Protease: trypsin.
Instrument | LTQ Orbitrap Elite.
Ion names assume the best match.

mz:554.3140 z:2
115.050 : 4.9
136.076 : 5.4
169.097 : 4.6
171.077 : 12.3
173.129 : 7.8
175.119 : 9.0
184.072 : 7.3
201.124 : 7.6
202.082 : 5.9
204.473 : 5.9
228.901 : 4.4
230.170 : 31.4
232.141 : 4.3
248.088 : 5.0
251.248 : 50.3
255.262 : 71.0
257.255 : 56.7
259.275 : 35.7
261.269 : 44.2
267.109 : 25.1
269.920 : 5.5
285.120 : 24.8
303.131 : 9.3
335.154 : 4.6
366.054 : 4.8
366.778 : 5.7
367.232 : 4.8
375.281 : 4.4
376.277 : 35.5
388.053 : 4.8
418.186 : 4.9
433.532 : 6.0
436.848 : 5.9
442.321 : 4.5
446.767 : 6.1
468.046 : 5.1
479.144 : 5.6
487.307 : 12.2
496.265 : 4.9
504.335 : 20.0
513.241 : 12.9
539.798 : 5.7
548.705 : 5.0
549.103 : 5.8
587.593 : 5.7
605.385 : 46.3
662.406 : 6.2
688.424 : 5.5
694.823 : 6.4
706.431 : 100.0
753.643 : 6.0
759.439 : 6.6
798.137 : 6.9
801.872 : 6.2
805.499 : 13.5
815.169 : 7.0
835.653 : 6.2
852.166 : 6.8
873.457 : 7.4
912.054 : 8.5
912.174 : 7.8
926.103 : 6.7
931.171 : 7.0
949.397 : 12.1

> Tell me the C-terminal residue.
It is lysine (K).

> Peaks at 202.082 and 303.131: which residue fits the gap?
The residue matching the gap of 101.049 is threonine (T), residue mass 101.048.

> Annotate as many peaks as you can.
y1 = 376.28; y2 = 504.34; y3 = 605.39; y4 = 706.43; y5 = 805.50; b2 = 115.05; b3 = 202.08; b4 = 303.13; y2-17 = 487.31; y4-18 = 688.42; b3-18 = 184.07; b4-18 = 285.12; cleaved tag = 230.17

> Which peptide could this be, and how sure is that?
GGSTVTTQK[TMT6plex]
Chance of being right: 99%

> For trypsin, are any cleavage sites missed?
No.